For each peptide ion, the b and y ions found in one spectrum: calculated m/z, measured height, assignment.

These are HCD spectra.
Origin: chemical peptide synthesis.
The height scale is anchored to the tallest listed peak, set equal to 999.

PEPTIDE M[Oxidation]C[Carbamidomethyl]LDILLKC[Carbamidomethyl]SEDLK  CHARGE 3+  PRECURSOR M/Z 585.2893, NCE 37
147.11 629 <y1>
260.20 999 <y2>
308.07 310 <b2>
375.22 130 <y3>
376.17 10 <y6^2>
421.16 180 <b3>
440.22 150 <y7^2>
496.76 100 <y8^2>
504.27 70 <y4>
536.18 330 <b4>
553.30 150 <y9^2>
591.30 260 <y5>
609.84 120 <y10^2>
649.27 130 <b5>
667.36 150 <y11^2>
723.90 70 <y12^2>
751.33 829 <y6>
762.35 50 <b6>
879.42 589 <y7>
992.51 370 <y8>
1105.59 140 <y9>
1218.68 20 <y10>
1333.70 20 <y11>

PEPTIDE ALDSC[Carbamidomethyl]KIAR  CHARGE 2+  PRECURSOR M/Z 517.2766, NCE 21
175.12 130 <y1>
185.13 350 <b2>
246.16 140 <y2>
300.16 160 <b3>
359.24 150 <y3>
367.70 440 <y6^2>
387.19 50 <b4>
425.22 999 <y7^2>
481.76 320 <y8^2>
487.34 120 <y4>
547.22 60 <b5>
647.37 150 <y5>
675.31 20 <b6>
734.40 300 <y6>
788.40 120 <b7>
849.42 879 <y7>
859.43 140 <b8>

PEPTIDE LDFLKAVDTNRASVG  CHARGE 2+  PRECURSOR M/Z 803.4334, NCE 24
376.19 749 <b3>
559.30 250 <b10^2>
688.40 250 <b6>
689.38 749 <y13^2>
704.37 500 <y7>
716.38 250 <b13^2>
765.92 500 <b14^2>
819.40 500 <y8>
918.46 500 <y9>
989.50 999 <y10>
1117.60 250 <y11>

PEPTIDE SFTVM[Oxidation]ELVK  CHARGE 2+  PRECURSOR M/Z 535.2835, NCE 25
147.11 130 <y1>
235.11 539 <b2>
246.18 70 <y2>
336.16 130 <b3>
359.27 20 <y3>
367.71 20 <y6^2>
418.23 220 <y7^2>
488.31 50 <y4>
491.77 90 <y8^2>
635.34 250 <y5>
734.41 250 <y6>
835.46 999 <y7>

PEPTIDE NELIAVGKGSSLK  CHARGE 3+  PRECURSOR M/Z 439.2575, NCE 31
147.11 210 <y1>
244.09 210 <b2>
260.20 50 <y2>
310.19 40 <y6^2>
338.70 190 <y7^2>
347.23 20 <y3>
357.18 80 <b3>
388.24 360 <y8^2>
423.76 999 <y9^2>
434.26 30 <y4>
480.30 939 <y10^2>
491.28 220 <y5>
536.84 290 <y11^2>
601.36 60 <y12^2>
619.38 50 <y6>
676.40 450 <y7>
775.47 200 <y8>
846.50 340 <y9>
959.59 30 <y10>

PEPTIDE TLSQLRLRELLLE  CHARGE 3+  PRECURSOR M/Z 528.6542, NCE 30
148.06 170 <y1>
215.14 70 <b2>
261.14 50 <y2>
549.32 30 <b9^2>
577.87 20 <y9^2>
605.87 90 <b10^2>
641.90 10 <y10^2>
662.41 380 <b11^2>
685.41 999 <y11^2>
718.95 230 <b12^2>
741.95 150 <y12^2>

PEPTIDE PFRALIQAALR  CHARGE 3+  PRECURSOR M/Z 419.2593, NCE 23
175.12 80 <y1>
180.12 10 <y3^2>
215.64 40 <y4^2>
236.64 20 <b4^2>
279.67 120 <y5^2>
288.20 100 <y2>
293.18 360 <b5^2>
349.72 350 <b6^2>
359.24 320 <y3>
401.23 20 <b3>
413.75 579 <b7^2>
430.28 999 <y4>
449.27 100 <b8^2>
472.27 20 <b4>
484.79 20 <b9^2>
506.32 110 <y9^2>
558.34 689 <y5>
579.86 440 <y10^2>
585.35 549 <b5>
671.42 60 <y6>
698.43 370 <b6>
826.49 40 <b7>

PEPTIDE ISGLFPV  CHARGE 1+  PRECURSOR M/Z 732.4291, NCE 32
201.12 80 <b2>
215.14 999 <y2>
258.14 609 <b3>
362.21 350 <y3>
371.23 210 <b4>
518.30 140 <b5>
615.35 30 <b6>

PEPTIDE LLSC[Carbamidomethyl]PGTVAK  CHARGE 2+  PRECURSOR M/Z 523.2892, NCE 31
147.11 50 <y1>
218.15 40 <y2>
227.18 250 <b2>
314.21 40 <b3>
317.22 30 <y3>
366.69 50 <y7^2>
466.75 30 <y9^2>
475.29 30 <y5>
572.34 679 <y6>
732.37 160 <y7>
819.40 999 <y8>
932.49 140 <y9>

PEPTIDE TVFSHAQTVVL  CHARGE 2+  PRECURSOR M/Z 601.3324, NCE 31
132.10 400 <y1>
201.12 549 <b2>
231.17 629 <y2>
386.19 90 <b7^2>
435.22 90 <b4>
436.72 60 <b8^2>
572.28 130 <b5>
643.32 290 <b6>
771.38 629 <b7>
872.43 999 <b8>
971.49 549 <b9>
1070.56 180 <b10>

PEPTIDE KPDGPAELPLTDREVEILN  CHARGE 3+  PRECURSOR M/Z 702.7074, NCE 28
133.06 170 <y1>
226.15 30 <b2>
246.14 70 <y2>
341.18 50 <b3>
404.71 20 <b8^2>
453.24 40 <b9^2>
509.78 10 <b10^2>
560.31 10 <b11^2>
566.29 10 <b6>
695.34 100 <b7>
760.39 40 <b14^2>
808.42 140 <b8>
809.93 150 <b15^2>
874.45 999 <b16^2>
930.99 869 <b17^2>
987.53 240 <b18^2>

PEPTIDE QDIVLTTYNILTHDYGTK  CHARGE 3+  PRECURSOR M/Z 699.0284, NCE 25
244.09 163 <b2>
305.18 20 <y3>
357.18 184 <b3>
456.25 61 <b4>
467.74 41 <y8^2>
468.25 102 <y4>
581.30 41 <y10^2>
583.27 41 <y5>
662.83 102 <y11^2>
713.35 245 <y12^2>
720.33 61 <y6>
763.88 795 <y13^2>
820.42 999 <y14^2>
821.38 163 <y7>
869.95 469 <y15^2>
926.50 245 <y16^2>
934.46 184 <y8>
984.01 82 <y17^2>
1047.55 41 <y9>
1048.53 20 <b9>
1161.59 61 <y10>

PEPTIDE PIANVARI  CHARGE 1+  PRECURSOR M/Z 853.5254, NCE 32
211.14 260 <b2>
282.18 380 <b3>
288.20 150 <y2>
359.24 140 <y3>
396.22 999 <b4>
458.31 130 <y4>
495.29 829 <b5>
566.33 270 <b6>
572.35 60 <y5>
643.39 100 <y6>
722.43 859 <b7>